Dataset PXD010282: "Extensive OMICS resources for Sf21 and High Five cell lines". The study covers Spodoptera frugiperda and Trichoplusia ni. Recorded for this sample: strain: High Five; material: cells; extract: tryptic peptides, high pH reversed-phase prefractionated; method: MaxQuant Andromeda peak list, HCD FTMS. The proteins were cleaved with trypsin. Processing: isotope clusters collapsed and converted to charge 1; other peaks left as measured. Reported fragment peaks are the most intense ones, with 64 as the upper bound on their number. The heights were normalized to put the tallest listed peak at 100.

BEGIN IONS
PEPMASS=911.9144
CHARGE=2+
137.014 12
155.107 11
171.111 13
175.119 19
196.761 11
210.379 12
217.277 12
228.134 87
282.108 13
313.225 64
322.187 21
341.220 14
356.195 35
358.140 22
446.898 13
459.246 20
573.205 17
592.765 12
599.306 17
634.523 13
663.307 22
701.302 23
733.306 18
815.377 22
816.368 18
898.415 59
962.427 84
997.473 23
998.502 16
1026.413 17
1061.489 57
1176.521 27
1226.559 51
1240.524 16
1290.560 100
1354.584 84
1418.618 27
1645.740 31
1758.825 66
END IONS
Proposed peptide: IGGIQNDVM(ox)SEGM(ox)HFR
Conf.: near certain
Not ruled out: -
Mods: oxidation on M9 and oxidation on M13 | Chemical formula: C75H119N23O26S2 | Protein: Prohibitin (LOC113495703, A0A7E5VQE8) | Position in protein: 57-72 | Order taken from the database: I1-G2, Q5-N6, D7-V8, M9-E11, G12-M13
What each peak is: 171.111 b2, 175.119 y1, 228.134 b3, 313.225 a4, 322.187 y2, 341.220 b4, 356.195 int(IQN), 459.246 y3, 599.306 y5-CH4SO, 663.307 y5, 733.306 y12-NH3^2, 815.377 y7-CH4SO, 1026.413 y8, 1061.489 y9-CH4SO, 1240.524 y10, 1290.560 y11-CH4SO, 1418.618 y12-CH4SO, 1645.740 y15-CH4SO